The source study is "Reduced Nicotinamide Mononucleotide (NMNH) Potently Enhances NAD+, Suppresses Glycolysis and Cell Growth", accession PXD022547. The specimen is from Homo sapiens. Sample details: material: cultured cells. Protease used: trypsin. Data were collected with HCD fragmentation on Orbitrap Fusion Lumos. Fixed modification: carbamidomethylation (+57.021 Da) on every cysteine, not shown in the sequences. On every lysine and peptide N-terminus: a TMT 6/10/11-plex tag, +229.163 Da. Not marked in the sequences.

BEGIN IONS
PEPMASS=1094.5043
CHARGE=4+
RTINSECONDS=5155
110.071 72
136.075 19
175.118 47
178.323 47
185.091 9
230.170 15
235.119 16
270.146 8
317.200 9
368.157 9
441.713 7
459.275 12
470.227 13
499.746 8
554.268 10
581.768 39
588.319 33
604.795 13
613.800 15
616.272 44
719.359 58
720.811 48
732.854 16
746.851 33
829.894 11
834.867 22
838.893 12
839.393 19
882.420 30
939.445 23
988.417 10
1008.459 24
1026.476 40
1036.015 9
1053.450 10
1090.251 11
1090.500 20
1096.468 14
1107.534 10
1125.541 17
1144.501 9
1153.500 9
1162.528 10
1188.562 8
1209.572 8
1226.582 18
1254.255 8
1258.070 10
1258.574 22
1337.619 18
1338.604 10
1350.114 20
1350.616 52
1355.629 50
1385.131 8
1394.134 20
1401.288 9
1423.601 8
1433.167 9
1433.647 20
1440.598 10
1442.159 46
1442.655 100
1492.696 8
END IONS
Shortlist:
1. SAAEMYGSVTEHPSPSPLLSSSFDLDYDFQRDYYDR (confidence 0.99)
PTMs: only the fixed ones | Calculated monoisotopic mass: 4373.9902 Da | Precursor error: -0.5 ppm | Share of listed intensity explained: 82% | Bond coverage: 20 of 35 | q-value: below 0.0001 | Residues whose order the peaks leave open: P13-S14, P15-S16, P17-L18, S20-D24, L25-D26, Y27-D28, F29-D32, Y33-D35
Identified fragments:
ion	m/z
y24++ M+1	1442.655
immonium H	110.071
b5	719.359
y22++ M+1	1350.616
b11	1355.629
y10++	720.811
y1	175.118
y24++	1442.159
y4	616.272
b8	1026.476
y8++	581.768
b12++	746.851
b4	588.319
b6	882.420
b8-H2O	1008.459
b7	939.445
y12++	834.867
y20++ M+1	1258.574
y22++	1350.114
y24-NH3++	1433.647
precursor-NH3++++ M+1	1090.500
b14++ M+1	839.393
immonium Y	136.075
b11-H2O	1337.619
b10	1226.582
b9	1125.541
int. HP	235.119
intact tag	230.170
y17++	1096.468
b3	459.275
b14++	838.893
b14-H2O++	829.894
precursor-NH3++++	1090.251
b9-H2O	1107.534
y8	1162.528
y20++	1258.070
int. TEH	368.157
y24-H2O++	1433.167
b1	317.200
b18++	1036.015
int. PS	185.091
b12	1492.696
y23-NH3++	1385.131
y10-NH3	1423.601